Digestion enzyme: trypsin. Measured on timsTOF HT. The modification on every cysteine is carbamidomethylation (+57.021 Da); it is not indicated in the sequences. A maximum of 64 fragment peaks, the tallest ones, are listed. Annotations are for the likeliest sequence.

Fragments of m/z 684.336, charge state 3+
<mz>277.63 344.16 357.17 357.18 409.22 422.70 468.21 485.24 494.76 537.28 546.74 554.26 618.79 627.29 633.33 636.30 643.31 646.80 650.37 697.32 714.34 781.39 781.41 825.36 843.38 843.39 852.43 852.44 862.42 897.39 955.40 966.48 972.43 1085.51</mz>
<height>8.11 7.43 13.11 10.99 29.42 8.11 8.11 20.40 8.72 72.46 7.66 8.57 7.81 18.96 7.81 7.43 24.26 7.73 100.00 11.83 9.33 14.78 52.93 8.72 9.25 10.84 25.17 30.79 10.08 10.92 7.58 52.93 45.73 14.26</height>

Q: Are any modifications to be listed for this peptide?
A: No, none to report.

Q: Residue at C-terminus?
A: R (arginine).

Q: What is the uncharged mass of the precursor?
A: Multiplying (m/z − 1.00728) by 3 gives a neutral mass of 2049.986 Da.

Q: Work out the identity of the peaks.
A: y3 +YAR (409.22); y4 +Q (537.28); y5 +L (650.37); y6 +M (781.41); y7 +A (852.44); y8 +N (966.48); b3 +NEL (357.18); b4 +Q (485.24); b6 +SA (643.31); b7 +A (714.34); b8 +E (843.38); b9 +E (972.43); b10 +L (1085.51); y5-NH3 (633.33); b4-NH3 (468.21); b5-H2O (554.26); b7-NH3 (697.32); b8-H2O (825.36); b9-NH3 (955.40)

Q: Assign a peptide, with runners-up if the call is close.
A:
1) NELQSAAEELNAMLQYAR (prob. 99%)

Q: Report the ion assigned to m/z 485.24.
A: The ion b4 accounts for m/z 485.24: the first 4 residues (NELQ), charge 1+.